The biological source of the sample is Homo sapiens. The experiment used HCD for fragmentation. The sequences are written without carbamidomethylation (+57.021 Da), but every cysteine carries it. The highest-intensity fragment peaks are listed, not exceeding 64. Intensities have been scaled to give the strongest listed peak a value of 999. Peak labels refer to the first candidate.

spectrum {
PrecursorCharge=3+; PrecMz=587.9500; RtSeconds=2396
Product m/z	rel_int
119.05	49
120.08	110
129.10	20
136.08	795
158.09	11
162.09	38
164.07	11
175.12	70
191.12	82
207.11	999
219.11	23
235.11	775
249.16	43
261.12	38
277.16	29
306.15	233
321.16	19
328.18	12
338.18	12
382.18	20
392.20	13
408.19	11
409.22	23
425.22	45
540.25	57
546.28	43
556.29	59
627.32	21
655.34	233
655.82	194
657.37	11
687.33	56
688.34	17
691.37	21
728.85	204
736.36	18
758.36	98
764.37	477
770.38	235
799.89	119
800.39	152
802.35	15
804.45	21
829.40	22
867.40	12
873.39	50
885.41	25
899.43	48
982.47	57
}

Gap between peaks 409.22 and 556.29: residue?
Difference 147.07, in line with phenylalanine (F) (residue mass 147.07).

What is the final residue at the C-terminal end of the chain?
Residue: arginine (R).

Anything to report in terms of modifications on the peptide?
Yes, this peptide carries deamidation on N9.

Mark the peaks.
175.12 -> y1+ +R, 338.18 -> y2+ +Y, 409.22 -> y3+ +A, 556.29 -> y4+ +F, 770.38 -> y6+ +DV, 885.41 -> y7+ +N[+0.9840], 982.47 -> y8+ +P, 728.85 -> y12++, 764.37 -> y13++ +A, 799.89 -> y14++ +A, 235.11 -> b2+ +YA, 306.15 -> b3+ +A, 158.09 -> y1-NH3+, 321.16 -> y2-NH3+, 392.20 -> y3-NH3+, 867.40 -> y7-H2O+, 382.18 -> b7-NH3++, 207.11 -> a2+, 191.12 -> int(AF-CO), 219.11 -> int(AF), 328.18 -> int(GNR), 120.08 -> F immonium, 136.08 -> Y immonium, 800.39 -> y14++ isotope

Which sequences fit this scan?
YAAFGNRPN[+0.9840]DVFAYR
ID confidence: very high

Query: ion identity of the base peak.
The ion at m/z 207.11 is a2+, corresponding to the first 2 residues (YA), charge 1+, minus CO.

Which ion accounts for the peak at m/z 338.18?
It is y2+ at m/z 338.18: the last 2 residues (YR), charge 1+.